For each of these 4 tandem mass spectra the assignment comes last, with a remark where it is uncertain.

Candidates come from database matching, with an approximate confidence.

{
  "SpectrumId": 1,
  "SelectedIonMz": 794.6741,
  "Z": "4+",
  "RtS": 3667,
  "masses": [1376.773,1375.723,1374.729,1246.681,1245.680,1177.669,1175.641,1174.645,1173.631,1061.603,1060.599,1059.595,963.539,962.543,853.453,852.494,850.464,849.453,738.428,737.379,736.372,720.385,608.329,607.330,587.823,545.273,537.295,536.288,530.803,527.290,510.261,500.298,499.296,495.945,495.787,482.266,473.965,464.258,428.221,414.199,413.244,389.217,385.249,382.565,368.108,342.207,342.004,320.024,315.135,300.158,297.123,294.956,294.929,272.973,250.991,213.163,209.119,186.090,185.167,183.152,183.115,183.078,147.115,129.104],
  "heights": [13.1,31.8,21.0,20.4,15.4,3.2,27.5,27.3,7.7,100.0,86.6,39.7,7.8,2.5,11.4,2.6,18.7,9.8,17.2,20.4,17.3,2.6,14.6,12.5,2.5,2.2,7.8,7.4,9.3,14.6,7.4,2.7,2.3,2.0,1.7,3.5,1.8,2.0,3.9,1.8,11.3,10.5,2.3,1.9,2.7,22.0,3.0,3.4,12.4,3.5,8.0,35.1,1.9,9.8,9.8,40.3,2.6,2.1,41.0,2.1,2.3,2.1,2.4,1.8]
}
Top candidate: KKKDSKMKGTLEDQIISAN(deam)PLLEAFGNAK (confidence 55%) or KKKDSKMKGTLEDQ(deam)IISANPLLEAFGNAK (confidence 20%) or KKKDSKMKGTLEDQIISANPLLEAFGNAK with an M+1 precursor (confidence 15%)
Explained peaks (first sequence): 147.115 y1+ | 389.217 y4+ | 536.288 y5+ | 607.330 y6+ | 736.372 y7+ | 849.453 y8+ | 962.543 y9+ | 1059.595 y10+ | 587.823 y11++ | 1245.680 y12+ | 129.104 b2++ | 1246.681 y12+ 13C

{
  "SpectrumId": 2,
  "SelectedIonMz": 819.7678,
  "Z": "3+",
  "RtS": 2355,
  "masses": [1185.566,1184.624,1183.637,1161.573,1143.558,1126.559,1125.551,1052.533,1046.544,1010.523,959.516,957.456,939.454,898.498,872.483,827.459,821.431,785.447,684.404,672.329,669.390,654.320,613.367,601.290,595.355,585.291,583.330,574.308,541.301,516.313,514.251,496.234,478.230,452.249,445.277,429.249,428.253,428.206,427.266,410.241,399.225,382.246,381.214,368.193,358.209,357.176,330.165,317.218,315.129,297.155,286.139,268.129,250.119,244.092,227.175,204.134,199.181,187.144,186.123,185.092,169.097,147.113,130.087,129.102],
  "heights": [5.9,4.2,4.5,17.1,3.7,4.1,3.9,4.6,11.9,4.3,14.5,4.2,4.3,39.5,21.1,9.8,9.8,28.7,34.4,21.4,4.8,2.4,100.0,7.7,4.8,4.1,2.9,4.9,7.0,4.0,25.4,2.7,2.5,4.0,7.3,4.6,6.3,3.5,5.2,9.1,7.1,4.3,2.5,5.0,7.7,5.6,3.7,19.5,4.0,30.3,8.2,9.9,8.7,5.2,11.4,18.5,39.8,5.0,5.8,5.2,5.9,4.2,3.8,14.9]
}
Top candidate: (carb)-LRVTRSAAPSTLDSSSTAPAQLGK (confidence 90%)
Explained peaks: 147.113 y1+ | 204.134 y2+ | 317.218 y3+ | 445.277 y4+ | 516.313 y5+ | 613.367 y6+ | 684.404 y7+ | 785.447 y8+ | 872.483 y9+ | 959.516 y10+ | 1046.544 y11+ | 1161.573 y12+ | 130.087 y1-NH3+ | 186.123 y2-H2O+ | 427.266 y4-H2O+ | 428.253 y4-NH3+ | 1143.558 y12-H2O+ | 583.330 b11-H2O++ | 129.102 a1+ | 169.097 internal AP | 185.092 internal PS | 268.129 internal PST-H2O | 286.139 internal PST | 297.155 internal PAQ | 330.165 internal TLD | 357.176 internal APST | 368.193 internal APAQ | 399.225 internal PSTL | 410.241 internal PAQL | 514.251 internal PSTLD

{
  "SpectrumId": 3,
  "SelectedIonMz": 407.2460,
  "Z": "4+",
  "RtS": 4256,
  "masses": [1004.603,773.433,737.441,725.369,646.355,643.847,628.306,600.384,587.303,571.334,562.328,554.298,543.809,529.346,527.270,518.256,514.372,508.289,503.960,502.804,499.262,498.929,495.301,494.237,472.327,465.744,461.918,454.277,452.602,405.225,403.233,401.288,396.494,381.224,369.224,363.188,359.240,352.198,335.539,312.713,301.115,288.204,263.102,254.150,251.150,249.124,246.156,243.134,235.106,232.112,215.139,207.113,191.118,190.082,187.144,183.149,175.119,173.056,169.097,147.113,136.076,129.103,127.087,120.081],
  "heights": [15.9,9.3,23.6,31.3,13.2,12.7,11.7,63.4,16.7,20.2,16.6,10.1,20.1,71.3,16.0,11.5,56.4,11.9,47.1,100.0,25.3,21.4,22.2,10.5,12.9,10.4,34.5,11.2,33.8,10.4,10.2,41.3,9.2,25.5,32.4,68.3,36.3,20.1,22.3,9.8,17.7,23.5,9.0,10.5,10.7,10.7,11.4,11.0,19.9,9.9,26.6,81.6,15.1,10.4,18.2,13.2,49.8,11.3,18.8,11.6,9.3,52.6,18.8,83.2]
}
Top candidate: (carb)-VKTLHPAVHAGILAR (confidence 99%)
Explained peaks: 175.119 y1+ | 246.156 y2+ | 359.240 y3+ | 472.327 y4+ | 529.346 y5+ | 600.384 y6+ | 737.441 y7+ | 369.224 y7++ | 454.277 y9++ | 1004.603 y10+ | 502.804 y10++ | 335.539 y10+++ | 571.334 y11++ | 381.224 y11+++ | 452.602 y13+++ | 495.301 y14+++ | 254.150 b2-NH3+ | 127.087 b2-H2O++ | 773.433 b7-NH3+ | 352.198 internal TLH | 405.225 internal HPAV

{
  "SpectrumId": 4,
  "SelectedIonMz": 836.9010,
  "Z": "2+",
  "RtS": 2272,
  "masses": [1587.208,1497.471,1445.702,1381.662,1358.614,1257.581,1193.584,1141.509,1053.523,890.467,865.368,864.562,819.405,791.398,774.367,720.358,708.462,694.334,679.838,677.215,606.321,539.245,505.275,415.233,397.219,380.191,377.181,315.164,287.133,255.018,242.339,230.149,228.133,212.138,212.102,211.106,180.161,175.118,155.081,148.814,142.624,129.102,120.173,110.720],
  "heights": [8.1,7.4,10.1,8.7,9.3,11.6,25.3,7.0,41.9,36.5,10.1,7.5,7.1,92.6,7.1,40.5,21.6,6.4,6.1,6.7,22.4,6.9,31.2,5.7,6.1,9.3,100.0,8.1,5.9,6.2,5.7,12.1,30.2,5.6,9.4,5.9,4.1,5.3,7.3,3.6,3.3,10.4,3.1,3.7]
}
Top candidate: LNSTGM(ox)YVANTKPGGF (confidence 99%)
Explained peaks: 377.181 y4+ | 505.275 y5+ | 606.321 y6+ | 720.358 y7+ | 791.398 y8+ | 890.467 y9+ | 1053.523 y10+ | 1257.581 y12+ | 1358.614 y13+ | 228.133 b2+ | 315.164 b3+ | 774.367 y8-NH3+ | 1193.584 y12-CH4SO+ | 1381.662 y14-CH4SO+ | 211.106 b2-NH3+ | 865.368 b8-NH3+ | 155.081 internal PG | 212.102 internal PGG | 212.138 internal TK-H2O | 230.149 internal TK | 287.133 internal ANT

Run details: Organism(s): Homo sapiens. How were the ions fragmented? By HCD.